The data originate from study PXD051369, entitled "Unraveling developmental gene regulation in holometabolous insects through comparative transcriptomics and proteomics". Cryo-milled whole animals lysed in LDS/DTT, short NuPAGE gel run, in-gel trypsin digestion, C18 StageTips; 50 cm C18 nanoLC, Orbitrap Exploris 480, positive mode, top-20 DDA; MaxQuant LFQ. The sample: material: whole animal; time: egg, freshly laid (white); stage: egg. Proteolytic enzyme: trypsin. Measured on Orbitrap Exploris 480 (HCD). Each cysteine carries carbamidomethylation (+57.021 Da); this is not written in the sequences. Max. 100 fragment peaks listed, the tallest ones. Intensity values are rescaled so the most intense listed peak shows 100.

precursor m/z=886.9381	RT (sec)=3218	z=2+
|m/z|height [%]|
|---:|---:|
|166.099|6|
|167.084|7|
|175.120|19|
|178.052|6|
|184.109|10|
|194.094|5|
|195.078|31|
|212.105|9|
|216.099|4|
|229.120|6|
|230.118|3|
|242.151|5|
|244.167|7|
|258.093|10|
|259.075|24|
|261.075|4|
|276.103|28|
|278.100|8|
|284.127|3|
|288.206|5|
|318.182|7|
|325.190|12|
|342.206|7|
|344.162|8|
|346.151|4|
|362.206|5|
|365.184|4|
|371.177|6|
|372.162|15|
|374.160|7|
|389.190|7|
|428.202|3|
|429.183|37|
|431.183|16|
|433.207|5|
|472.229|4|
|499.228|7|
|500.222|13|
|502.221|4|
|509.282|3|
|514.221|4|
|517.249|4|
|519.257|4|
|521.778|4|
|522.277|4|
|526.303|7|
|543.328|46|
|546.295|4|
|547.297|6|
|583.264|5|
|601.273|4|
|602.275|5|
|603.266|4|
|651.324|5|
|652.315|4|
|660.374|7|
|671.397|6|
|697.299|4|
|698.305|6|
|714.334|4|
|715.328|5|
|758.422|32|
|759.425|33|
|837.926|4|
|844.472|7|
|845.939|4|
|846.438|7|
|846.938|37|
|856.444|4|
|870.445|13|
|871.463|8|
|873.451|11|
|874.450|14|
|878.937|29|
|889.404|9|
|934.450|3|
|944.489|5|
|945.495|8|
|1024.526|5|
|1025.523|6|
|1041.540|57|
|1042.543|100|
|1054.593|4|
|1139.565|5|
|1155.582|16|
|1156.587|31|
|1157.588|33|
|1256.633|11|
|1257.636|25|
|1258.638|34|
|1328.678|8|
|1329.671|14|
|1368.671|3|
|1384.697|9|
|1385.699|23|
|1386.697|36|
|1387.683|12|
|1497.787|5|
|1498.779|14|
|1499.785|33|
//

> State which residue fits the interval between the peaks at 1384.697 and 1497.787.
For a gap of 113.090, the match is leucine or isoleucine (L/I), with residue mass 113.084.

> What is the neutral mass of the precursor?
Take the m/z, subtract 1.00728, multiply what remains by 2, and you get 1771.862 Da.

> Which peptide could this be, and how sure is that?
QM(+15.99)LGATNPADSQPGTIR, 99%

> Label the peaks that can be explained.
1041.54 y10
543.33 y5
429.18 b4-17
758.42 y7
276.10 b2
259.08 b2-17
175.12 y1
1155.58 y11
372.16 b3-17
500.22 b5-17
325.19 b3-64
1256.63 y12
873.45 y8
258.09 b2-18
1384.70 y14
212.11 b2-64
344.16 int(GATN)
389.19 b3
526.30 y5-17
671.40 y6
371.18 b3-18
288.21 y2
1497.79 y15
1024.53 y10-17
944.49 y9
242.15 int(LGA)
601.27 b6-17
714.33 b7-18
517.25 b5
428.20 b4-18
284.13 int(PAD)